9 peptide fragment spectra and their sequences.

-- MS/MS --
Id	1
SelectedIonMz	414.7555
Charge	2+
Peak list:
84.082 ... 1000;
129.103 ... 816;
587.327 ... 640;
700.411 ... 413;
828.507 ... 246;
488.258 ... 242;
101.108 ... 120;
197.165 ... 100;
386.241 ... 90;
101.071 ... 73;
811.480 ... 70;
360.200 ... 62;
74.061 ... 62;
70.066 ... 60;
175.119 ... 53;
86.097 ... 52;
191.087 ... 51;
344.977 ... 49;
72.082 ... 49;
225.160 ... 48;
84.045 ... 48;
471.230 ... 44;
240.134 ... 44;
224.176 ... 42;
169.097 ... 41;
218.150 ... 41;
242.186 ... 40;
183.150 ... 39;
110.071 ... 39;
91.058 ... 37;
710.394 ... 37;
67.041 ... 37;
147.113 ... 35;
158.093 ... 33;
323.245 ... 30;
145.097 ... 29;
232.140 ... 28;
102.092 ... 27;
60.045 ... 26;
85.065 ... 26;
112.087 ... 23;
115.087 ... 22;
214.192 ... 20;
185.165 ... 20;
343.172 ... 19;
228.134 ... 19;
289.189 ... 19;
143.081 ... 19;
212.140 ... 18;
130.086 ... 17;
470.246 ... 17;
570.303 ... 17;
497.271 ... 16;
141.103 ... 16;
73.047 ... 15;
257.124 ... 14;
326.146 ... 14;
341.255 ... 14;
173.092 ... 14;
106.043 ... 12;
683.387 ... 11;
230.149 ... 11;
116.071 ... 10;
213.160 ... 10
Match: KLVQQGR 0.99
Precursor error: -1.6 ppm | Measured neutral mass: 827.496 Da
Fragment assignments:
  72.082 Imm-V
  84.045 Imm-Q-17
  84.082 Imm-K-17
  86.097 Imm-L/I
  101.071 Imm-Q
  101.108 a1
  112.087 Imm-R-17
  158.093 y1-17
  175.119 y1
  214.192 a2
  224.176 b2-18
  225.160 b2-17
  232.140 y2
  242.186 b2
  323.245 b3-18
  341.255 b3
  343.172 y3-17
  360.200 y3
  470.246 y4-18
  471.230 y4-17
  488.258 y4
  570.303 y5-17
  587.327 y5
  683.387 y6-17
  700.411 y6
  828.507 prec

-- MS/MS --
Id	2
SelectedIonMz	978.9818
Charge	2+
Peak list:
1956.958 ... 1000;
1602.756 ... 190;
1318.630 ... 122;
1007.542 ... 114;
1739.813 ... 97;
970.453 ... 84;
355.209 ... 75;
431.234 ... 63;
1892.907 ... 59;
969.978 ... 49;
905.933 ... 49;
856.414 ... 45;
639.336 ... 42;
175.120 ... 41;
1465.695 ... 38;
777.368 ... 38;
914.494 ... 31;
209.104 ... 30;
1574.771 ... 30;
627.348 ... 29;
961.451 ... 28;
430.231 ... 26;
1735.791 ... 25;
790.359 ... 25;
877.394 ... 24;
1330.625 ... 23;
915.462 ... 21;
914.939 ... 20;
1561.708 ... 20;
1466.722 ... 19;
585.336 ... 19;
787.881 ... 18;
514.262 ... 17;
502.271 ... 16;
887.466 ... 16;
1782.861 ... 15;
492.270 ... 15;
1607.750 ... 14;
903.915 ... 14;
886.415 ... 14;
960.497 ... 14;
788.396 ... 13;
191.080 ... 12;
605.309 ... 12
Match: RVEELPYSQTDFHHAK 0.99
Precursor error: +0.0 ppm | Measured neutral mass: 1955.949 Da
Fragment assignments:
  355.209 y3
  492.270 y4
  514.262 b4
  627.348 b5
  639.336 y5
  887.466 b7
  905.933 b15(2+)
  969.978 prec-18(2+)
  1318.630 b11
  1330.625 y11
  1465.695 b12
  1574.771 a13
  1602.756 b13
  1739.813 b14
  1782.861 y15-18
  1956.958 prec

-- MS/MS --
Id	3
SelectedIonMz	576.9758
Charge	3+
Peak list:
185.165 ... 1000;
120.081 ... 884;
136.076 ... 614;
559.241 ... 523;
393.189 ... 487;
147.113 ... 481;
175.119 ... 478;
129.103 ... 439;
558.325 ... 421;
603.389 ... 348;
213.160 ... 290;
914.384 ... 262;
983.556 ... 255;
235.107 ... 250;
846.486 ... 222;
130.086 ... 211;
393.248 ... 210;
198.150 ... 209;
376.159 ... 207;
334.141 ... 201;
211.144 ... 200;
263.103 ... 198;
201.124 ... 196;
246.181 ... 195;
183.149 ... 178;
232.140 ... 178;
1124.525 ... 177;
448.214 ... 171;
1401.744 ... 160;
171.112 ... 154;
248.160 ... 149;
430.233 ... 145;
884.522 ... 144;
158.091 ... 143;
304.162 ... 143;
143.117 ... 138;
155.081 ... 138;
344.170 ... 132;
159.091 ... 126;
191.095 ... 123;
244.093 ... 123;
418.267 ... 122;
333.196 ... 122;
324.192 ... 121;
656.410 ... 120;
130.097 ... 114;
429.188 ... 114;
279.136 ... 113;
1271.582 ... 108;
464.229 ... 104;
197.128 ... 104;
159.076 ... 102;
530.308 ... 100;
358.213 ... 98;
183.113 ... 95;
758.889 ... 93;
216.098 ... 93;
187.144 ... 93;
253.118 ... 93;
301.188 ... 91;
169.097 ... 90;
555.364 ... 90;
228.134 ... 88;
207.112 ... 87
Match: IVDFAAEHGWPIFVK 0.99
Precursor error: +1.2 ppm | Measured neutral mass: 1727.906 Da
Fragment assignments:
  120.081 Imm-F
  129.103 y1-18
  130.086 y1-17
  147.113 y1
  159.091 Imm-W
  185.165 a2
  197.128 y3(2+)
  213.160 b2
  246.181 y2
  334.141 int(DFA)
  358.213 int(PIF)
  393.248 y3
  603.389 y5
  758.889 y13(2+)
  846.486 y7
  983.556 y8
  1401.744 y12

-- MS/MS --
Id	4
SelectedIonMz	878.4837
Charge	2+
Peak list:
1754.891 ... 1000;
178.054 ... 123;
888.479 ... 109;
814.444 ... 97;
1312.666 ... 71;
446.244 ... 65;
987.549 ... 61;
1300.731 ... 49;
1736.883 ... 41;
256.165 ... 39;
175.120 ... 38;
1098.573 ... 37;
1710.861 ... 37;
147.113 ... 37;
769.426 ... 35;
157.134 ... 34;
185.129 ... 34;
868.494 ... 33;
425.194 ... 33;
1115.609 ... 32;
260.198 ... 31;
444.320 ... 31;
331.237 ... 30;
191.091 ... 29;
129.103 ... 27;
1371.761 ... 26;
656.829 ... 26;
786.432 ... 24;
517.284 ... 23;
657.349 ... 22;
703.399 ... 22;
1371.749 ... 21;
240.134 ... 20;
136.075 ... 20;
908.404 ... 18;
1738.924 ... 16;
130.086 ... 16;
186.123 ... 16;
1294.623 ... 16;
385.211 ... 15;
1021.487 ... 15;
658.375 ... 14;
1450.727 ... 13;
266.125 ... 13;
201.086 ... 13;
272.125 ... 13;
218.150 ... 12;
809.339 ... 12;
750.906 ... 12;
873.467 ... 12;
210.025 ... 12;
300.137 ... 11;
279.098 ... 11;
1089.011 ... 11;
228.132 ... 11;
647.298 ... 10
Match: AIAEAK[+57.0215]QVGQGSDLALK 0.90
Precursor error: +0.1 ppm | Measured neutral mass: 1754.953 Da
Fragment assignments:
  129.103 y1-18
  130.086 y1-17
  147.113 y1
  157.134 a2
  185.129 b2
  256.165 b3
  260.198 y2
  272.125 int(AEA)
  331.237 y3
  385.211 b4
  444.320 y4
  656.829 b13(2+)
  703.399 y7
  750.906 y14(2+)
  769.426 b7
  786.432 y15(2+)
  814.444 y8-17
  868.494 b8
  888.479 y9
  987.549 y10
  1098.573 y11-17
  1115.609 y11
  1294.623 b13-18
  1300.731 y12
  1312.666 b13
  1371.761 y13

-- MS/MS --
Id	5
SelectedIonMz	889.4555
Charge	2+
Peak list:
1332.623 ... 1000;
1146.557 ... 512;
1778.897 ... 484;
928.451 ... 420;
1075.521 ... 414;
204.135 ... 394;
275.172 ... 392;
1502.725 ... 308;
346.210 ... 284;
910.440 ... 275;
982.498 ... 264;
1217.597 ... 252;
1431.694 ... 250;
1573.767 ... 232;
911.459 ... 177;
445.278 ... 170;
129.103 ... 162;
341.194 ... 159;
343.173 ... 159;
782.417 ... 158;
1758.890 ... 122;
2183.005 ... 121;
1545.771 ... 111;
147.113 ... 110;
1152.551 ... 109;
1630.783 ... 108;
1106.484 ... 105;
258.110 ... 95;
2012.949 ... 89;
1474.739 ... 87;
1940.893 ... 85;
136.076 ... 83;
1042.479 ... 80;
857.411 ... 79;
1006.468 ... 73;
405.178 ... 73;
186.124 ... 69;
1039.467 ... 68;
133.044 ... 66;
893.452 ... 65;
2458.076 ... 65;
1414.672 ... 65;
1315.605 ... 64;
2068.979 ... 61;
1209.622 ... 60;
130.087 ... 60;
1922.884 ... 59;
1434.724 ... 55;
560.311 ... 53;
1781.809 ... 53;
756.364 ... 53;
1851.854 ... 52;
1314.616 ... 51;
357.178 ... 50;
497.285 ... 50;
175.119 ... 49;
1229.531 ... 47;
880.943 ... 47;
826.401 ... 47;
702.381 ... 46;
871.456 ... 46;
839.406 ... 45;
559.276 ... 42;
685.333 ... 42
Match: RGEPGSTATAFAADVAAGK with an M+1 precursor 0.90
Measured neutral mass: 1776.896 Da (M+1 peak)
Fragment assignments:
  129.103 y1-18
  130.087 y1-17
  147.113 y1
  186.124 y2-18
  204.135 y2
  258.110 int(AAD)
  275.172 y3
  343.173 b3
  346.210 y4
  357.178 int(AADV)
  405.178 int(FAAD)
  445.278 y5
  560.311 y6
  685.333 b7
  702.381 y8
  756.364 b8
  839.406 b9-18
  857.411 b9
  910.440 b10-18
  928.451 b10
  1075.521 b11
  1146.557 b12
  1217.597 b13
  1314.616 b14-18
  1315.605 b14-17
  1332.623 b14
  1414.672 b15-17
  1431.694 b15
  1434.724 y16
  1474.739 a16
  1502.725 b16
  1545.771 y17-18
  1573.767 b17
  1630.783 b18

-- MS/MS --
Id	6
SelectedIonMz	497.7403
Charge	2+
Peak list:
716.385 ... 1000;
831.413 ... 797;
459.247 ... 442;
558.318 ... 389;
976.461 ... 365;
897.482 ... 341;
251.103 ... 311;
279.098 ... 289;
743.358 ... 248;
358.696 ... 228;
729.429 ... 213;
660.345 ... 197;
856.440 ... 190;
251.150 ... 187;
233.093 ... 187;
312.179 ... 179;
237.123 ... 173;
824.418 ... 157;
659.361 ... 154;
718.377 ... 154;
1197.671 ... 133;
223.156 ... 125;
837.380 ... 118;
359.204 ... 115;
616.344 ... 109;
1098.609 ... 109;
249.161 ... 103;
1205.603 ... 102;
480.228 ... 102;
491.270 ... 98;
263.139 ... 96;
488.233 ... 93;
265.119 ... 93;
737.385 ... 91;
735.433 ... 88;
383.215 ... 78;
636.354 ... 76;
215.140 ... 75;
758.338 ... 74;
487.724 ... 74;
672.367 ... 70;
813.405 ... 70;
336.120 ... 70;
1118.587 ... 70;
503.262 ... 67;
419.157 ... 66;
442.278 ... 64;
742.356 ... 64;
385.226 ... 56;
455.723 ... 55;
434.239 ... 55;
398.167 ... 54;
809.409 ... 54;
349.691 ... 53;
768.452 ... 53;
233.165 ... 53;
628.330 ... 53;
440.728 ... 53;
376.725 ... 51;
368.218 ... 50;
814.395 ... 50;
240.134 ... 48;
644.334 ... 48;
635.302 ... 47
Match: YDGTVFHR 0.99
Precursor error: -0.8 ppm | Measured neutral mass: 993.466 Da
Fragment assignments:
  251.103 a2
  279.098 b2
  312.179 y2
  336.120 b3
  349.691 y6-18(2+)
  358.696 y6(2+)
  419.157 b4-18
  459.247 y3
  558.318 y4
  659.361 y5
  716.385 y6
  813.405 y7-18
  814.395 y7-17
  831.413 y7

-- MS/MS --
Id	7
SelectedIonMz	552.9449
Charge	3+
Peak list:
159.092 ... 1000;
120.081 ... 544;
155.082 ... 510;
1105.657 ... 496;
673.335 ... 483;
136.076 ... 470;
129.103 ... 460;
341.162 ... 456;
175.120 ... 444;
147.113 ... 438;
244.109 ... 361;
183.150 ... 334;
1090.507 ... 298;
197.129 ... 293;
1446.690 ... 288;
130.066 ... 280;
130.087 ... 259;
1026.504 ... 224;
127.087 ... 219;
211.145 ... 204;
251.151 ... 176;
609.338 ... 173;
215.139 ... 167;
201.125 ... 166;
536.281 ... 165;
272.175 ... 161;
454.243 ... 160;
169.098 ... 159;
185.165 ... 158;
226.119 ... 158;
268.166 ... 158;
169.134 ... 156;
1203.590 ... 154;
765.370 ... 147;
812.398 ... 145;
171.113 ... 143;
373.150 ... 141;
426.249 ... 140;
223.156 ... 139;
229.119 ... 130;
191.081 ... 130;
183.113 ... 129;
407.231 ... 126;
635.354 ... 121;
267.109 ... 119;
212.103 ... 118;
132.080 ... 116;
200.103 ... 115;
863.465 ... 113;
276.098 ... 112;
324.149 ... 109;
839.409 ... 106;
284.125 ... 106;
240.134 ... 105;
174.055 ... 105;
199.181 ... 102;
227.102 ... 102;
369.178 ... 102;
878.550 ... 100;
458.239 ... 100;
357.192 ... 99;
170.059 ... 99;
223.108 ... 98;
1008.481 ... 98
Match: LPGWIAQW[+31.9898]HEM[+15.9949]IK 0.85
Precursor error: -0.1 ppm | Measured neutral mass: 1655.813 Da
Fragment assignments:
  129.103 y1-18
  130.087 y1-17
  147.113 y1
  159.092 Imm-W
  183.150 a2
  211.145 b2
  268.166 b3
  341.162 int(PGW)
  357.192 int(GWI)
  407.231 y3
  426.249 a4
  454.243 b4
  536.281 y4
  609.338 y5-64
  673.335 y5
  1026.504 y8-64
  1090.507 y8
  1203.590 y9
  1446.690 y11

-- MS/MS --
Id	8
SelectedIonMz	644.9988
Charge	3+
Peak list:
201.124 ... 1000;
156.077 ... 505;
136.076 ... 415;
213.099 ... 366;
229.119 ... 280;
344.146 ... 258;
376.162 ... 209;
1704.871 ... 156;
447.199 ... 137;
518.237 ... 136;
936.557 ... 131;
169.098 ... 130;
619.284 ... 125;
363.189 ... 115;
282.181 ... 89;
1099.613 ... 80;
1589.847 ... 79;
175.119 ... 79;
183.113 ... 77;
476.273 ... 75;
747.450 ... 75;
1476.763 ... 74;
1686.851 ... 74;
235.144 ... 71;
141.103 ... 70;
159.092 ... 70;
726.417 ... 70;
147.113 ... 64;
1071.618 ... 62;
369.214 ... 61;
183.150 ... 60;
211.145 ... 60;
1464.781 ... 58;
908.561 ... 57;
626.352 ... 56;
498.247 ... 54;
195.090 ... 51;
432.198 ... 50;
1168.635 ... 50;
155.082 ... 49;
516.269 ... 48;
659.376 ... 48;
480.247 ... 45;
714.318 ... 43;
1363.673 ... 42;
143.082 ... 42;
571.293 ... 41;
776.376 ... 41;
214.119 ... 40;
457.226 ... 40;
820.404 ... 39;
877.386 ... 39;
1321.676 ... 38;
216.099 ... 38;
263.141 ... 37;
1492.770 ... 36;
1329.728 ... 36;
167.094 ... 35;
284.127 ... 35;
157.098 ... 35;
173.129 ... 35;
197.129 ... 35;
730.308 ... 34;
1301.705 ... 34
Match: DLDLLRPIYSQTAAYGH 0.99
Precursor error: +0.2 ppm | Measured neutral mass: 1931.975 Da
Fragment assignments:
  136.076 Imm-Y
  143.082 int(AA)
  156.077 y1
  183.150 int(PI-28)
  195.090 y2-18
  201.124 a2
  211.145 int(PI)
  213.099 y2
  216.099 int(SQ)
  229.119 b2
  344.146 b3
  376.162 y3
  447.199 y4
  457.226 b4
  518.237 y5
  619.284 y6
  726.417 b6
  908.561 a8
  936.557 b8
  1071.618 a9
  1099.613 b9
  1168.635 b10-18
  1363.673 y12
  1476.763 y13
  1589.847 y14
  1686.851 y15-18
  1704.871 y15

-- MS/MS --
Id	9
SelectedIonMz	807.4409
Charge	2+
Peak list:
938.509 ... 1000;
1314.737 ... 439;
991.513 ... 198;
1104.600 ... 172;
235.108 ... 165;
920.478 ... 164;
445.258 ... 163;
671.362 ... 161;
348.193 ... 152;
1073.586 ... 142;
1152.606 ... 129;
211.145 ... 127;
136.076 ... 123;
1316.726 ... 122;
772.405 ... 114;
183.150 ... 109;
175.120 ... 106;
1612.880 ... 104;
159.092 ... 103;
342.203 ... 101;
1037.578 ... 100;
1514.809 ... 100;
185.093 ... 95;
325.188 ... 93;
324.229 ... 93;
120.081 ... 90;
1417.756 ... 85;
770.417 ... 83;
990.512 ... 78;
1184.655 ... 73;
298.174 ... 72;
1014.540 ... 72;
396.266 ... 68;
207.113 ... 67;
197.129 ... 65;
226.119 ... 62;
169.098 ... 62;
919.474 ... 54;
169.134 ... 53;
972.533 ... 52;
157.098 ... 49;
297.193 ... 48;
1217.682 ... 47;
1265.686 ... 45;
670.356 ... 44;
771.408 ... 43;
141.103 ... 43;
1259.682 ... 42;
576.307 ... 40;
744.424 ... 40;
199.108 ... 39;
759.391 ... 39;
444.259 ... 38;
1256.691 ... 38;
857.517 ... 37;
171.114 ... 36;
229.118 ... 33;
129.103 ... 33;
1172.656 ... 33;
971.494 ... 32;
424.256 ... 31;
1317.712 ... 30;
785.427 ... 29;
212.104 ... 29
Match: VPTGSVTDLVVELER 0.90
Precursor error: +0.0 ppm | Measured neutral mass: 1612.867 Da
Fragment assignments:
  169.134 a2
  175.120 y1
  197.129 b2
  298.174 b3
  744.424 y6
  857.517 y7
  972.533 y8
  1073.586 y9
  1172.656 y10
  1259.682 y11
  1316.726 y12
  1417.756 y13
  1514.809 y14

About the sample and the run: The sample material stems from Streptomyces rimosus subsp. rimosus. Protease: trypsin. The data come from Q Exactive HF. The peak lists were processed by MaxQuant, which moves fragments of known charge to their 1+ m/z.